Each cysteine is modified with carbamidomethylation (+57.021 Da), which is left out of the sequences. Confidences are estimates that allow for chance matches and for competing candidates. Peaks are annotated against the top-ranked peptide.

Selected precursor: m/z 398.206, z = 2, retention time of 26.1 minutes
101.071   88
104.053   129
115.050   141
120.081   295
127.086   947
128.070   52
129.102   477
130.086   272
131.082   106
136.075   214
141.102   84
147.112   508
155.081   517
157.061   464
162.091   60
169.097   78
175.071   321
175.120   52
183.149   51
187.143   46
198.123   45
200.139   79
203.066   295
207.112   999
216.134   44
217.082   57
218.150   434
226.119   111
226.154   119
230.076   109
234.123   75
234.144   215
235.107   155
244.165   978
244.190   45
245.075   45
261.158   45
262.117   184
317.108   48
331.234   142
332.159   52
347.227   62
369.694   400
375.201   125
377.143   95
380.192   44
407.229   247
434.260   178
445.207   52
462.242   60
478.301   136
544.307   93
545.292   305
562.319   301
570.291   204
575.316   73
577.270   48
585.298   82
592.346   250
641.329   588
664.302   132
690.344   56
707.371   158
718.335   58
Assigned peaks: {"y1 +K": 147.112, "y2 +P": 244.165, "y3 +Y": 407.229, "y4 +Y": 570.291, "y5 +A": 641.329, "y6++ +P": 369.694, "b2 +GP": 155.081, "b3 +A": 226.119, "y1-H2O": 129.102, "y1-NH3": 130.086, "y2-H2O": 226.154, "a2": 127.086, "a3": 198.123, "internal PAY": 332.159, "imm(Y)": 136.075}
Top candidate: GPAYYPK (99%)
Matched intensity: 44% | Backbone bonds with an ion: 6 of 6 | Protein: Era-type G domain-containing protein (AXG93_1040s1460, A0A176VGG6) | Protein positions: 332-338 | Observed mass: 794.397 Da | Residues the ladder does not order: none

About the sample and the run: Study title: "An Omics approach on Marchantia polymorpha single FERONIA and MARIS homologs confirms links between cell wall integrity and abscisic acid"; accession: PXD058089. The specimen is from Marchantia polymorpha. Recorded for this sample: run type: fraction series; material: thallus with rhizoids; pooled conditions: Tak-1, Tak-2, Mpfer-1, Mpmri-1; extract: strong cation exchange fractionation; fraction: SCX fraction 6. The protease used was trypsin. Which instrument and fragmentation? Q Exactive Plus and HCD.